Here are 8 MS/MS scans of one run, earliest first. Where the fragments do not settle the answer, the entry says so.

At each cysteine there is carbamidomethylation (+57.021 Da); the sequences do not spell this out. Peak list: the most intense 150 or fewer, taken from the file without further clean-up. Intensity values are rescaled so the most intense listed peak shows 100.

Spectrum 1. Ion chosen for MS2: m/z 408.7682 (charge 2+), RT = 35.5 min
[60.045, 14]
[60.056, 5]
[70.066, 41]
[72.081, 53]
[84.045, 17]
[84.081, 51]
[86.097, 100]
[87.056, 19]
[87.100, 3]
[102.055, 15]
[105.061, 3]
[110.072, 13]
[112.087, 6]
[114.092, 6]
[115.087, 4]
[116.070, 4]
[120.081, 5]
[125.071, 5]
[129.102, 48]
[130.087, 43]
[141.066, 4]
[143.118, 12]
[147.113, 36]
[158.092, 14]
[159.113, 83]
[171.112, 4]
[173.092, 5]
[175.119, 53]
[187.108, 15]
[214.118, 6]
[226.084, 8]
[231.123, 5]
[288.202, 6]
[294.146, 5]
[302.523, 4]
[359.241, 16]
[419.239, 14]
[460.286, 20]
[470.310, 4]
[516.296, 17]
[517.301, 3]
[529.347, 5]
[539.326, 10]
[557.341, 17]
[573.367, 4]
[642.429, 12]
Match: unassigned

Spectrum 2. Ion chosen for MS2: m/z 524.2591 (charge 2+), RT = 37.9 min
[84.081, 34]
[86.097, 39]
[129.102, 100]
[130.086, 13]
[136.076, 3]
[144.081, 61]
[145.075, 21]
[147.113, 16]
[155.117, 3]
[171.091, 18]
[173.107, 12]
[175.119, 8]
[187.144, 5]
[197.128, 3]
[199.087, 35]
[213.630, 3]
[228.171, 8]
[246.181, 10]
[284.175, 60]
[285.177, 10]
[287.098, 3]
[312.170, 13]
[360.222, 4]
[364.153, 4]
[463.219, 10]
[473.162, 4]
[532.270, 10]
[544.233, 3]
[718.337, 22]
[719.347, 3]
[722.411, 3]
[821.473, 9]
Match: no reliable match

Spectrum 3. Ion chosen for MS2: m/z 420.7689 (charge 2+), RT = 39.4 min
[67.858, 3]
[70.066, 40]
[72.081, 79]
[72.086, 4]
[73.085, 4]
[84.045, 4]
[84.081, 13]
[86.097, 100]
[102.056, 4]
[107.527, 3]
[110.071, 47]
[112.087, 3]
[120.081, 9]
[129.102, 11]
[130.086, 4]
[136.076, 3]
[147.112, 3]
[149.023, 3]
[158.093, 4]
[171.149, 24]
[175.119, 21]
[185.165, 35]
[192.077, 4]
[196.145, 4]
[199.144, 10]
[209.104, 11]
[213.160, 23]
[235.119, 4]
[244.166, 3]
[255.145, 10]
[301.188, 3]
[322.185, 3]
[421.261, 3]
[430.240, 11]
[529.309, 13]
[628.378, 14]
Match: VLVVSAPR, leaning
Fragment ions: 70.066 is imm. P | 72.081 is imm. V | 73.085 is imm. V 13C | 86.097 is imm. L/I | 112.087 is imm. R-NH3 | 158.093 is y_1-NH3 | 171.149 is internal VV-CO | 175.119 is y_1 | 185.165 is a_2 | 199.144 is internal VV | 213.160 is b_2 | 255.145 is y_2-NH3 | 430.240 is y_4 | 529.309 is y_5 | 628.378 is y_6

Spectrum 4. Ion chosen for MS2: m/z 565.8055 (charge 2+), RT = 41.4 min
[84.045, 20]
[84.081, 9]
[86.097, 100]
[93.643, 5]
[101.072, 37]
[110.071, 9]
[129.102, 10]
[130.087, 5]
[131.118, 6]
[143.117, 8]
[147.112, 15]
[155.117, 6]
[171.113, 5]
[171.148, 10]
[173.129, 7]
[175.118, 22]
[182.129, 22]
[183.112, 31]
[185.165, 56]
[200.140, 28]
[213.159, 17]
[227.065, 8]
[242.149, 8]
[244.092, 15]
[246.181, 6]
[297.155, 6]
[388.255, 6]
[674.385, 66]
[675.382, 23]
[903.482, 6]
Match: no reliable match

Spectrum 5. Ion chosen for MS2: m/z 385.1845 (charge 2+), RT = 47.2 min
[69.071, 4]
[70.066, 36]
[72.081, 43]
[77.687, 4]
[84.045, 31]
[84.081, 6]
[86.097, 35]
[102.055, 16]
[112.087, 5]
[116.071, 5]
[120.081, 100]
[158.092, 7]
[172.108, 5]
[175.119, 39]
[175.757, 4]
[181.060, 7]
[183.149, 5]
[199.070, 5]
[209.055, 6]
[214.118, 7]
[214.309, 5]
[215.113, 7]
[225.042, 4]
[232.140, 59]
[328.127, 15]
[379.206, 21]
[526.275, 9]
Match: no confident match

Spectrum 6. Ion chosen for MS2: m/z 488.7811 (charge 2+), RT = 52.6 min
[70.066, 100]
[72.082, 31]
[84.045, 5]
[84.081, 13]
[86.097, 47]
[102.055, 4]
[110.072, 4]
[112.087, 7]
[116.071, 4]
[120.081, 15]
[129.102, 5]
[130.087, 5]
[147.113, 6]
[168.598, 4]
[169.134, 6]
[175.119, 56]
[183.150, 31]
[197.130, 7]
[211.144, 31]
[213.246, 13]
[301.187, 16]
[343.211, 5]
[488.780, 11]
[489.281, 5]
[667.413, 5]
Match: unknown

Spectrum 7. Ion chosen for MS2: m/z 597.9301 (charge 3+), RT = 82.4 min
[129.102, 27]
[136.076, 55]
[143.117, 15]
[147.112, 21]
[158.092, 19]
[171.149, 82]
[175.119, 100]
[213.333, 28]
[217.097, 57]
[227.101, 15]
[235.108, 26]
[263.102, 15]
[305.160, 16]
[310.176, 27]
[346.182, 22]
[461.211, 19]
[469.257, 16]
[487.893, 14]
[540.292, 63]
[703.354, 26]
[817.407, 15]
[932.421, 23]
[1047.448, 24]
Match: none found

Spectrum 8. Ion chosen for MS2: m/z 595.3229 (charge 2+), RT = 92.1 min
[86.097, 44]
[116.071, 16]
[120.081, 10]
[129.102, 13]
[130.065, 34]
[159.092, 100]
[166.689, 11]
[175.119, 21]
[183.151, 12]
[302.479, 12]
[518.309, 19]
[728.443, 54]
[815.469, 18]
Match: STWSPLPVFR, fairly confident
PTMs: none | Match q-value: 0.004 | Order not shown by the fragments: S1-W3, P5-L6, P7-F9
Fragment ions: 86.097 is imm. L/I | 120.081 is imm. F | 159.092 is imm. W | 175.119 is y_1 | 518.309 is y_4 | 728.443 is y_6 | 815.469 is y_7

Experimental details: In terms of species, the sample is from Microbacterium sp. LEw-1055. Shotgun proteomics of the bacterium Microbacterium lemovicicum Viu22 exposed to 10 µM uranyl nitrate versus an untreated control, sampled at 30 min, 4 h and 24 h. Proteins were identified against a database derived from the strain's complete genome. Proteins separated by SDS-PAGE, bands sliced and digested with trypsin; peptides analysed by nanoLC-MS/MS on a Q Exactive HF with a 180-min gradient. Proteins were proteolysed with trypsin. The instrument used was Q Exactive HF.